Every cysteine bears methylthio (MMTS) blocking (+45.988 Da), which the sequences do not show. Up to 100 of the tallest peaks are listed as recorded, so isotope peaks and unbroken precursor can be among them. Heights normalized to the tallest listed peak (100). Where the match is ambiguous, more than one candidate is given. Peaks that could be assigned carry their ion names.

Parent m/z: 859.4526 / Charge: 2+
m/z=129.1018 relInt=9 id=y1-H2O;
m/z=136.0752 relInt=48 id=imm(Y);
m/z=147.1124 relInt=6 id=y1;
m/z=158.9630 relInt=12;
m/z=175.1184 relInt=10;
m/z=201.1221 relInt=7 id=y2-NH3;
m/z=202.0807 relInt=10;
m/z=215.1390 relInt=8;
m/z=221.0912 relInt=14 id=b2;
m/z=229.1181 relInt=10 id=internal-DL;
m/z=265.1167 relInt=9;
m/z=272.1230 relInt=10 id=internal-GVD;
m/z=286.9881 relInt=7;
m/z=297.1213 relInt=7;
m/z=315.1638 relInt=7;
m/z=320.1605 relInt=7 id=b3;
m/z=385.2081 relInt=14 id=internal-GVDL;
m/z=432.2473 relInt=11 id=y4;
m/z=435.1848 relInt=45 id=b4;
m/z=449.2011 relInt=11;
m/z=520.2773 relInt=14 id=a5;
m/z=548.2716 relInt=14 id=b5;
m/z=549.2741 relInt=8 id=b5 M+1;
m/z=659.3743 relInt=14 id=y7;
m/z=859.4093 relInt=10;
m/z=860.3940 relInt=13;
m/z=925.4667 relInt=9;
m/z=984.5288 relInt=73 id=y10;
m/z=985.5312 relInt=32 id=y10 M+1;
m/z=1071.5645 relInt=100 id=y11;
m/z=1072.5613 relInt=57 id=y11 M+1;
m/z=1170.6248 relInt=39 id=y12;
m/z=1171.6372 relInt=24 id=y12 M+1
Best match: YGVDLVSPVEGAVDVAK
Estimated confidence: 99%
Runners-up: none in contention
Molecular formula: C77H124N18O26; Bonds covered: 9 of 16; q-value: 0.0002; From protein: Bud site selection protein 9 (BUD9, P53226); Residues: 238-254; Species: Saccharomyces cerevisiae; Measured neutral mass: 1716.891 Da; Order taken from the database: Y1-G2, P8-E10, G11-V13, D14-A16

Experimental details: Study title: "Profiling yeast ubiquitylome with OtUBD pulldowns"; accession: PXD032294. Taxonomy: Saccharomyces cerevisiae. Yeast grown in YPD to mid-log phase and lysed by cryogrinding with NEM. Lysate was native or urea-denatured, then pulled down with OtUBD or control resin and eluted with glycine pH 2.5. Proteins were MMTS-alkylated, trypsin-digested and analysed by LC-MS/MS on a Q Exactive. Experimental condition: material: whole cell lysate, affinity pulldown eluate; medium: YPD; time: mid-exponential phase. Cleavage enzyme: trypsin. Recorded on Q Exactive.